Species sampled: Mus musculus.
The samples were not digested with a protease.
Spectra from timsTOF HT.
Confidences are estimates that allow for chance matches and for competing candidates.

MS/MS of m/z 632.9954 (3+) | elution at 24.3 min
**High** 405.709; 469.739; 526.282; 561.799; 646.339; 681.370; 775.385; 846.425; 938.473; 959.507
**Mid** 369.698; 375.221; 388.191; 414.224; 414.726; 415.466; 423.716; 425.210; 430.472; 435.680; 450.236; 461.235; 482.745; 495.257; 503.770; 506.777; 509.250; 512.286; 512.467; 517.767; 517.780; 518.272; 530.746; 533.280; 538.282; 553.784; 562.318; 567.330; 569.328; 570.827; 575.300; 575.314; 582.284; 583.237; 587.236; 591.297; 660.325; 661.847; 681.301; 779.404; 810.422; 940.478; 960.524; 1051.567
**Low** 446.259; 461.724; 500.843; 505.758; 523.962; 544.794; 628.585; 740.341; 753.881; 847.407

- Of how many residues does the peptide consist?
  The peptide has 17 residues.

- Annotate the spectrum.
  y3+ = 375.221, y4+ = 446.259, y5+ = 575.300, y6+ = 646.339, y7+ = 775.385, y7++ = 388.191, y8+ = 846.425, y8++ = 423.716, y9+ = 959.507, b5+ = 567.330, b6+ = 681.370, b7+ = 810.422, b7++ = 405.709, b8+ = 938.473, b8++ = 469.739, b9+ = 1051.567, b9++ = 526.282, b10++ = 561.799, b12++ = 661.847, b9-NH3++ = 517.767, b9-NH3++ 13C = 518.272

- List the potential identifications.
  AERPLNEQIAEAEADKI
Match confidence: 99%

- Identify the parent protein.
  Secretogranin-3 (Scg3, P47867), residues 41 to 57.

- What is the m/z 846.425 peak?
  m/z 846.425: y8+, the last 8 residues (AEAEADKI), charge 1+.

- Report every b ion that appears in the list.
  b5, b6, b7, b8, b9, b10 and b12.